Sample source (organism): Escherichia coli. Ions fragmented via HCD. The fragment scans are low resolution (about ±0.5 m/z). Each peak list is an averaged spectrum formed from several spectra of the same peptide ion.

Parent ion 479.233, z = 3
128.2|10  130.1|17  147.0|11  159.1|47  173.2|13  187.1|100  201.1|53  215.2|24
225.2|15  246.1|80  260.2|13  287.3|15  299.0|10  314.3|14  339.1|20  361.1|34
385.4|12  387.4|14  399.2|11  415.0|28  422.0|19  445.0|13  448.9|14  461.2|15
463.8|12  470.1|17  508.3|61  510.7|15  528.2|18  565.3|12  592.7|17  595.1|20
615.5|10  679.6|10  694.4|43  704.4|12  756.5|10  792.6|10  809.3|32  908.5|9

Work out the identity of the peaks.
159.1 -> Imm-W, 187.1 -> a2, 215.2 -> b2, 246.1 -> y2, 314.3 -> b6^2, 361.1 -> y3, 415.0 -> b4, 508.3 -> y4, 528.2 -> b5, 694.4 -> y5, 809.3 -> y6, 908.5 -> y7

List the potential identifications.
#1 DVAELVDWFDAR	99%

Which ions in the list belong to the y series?
y2, y3, y4, y5, y6 and y7.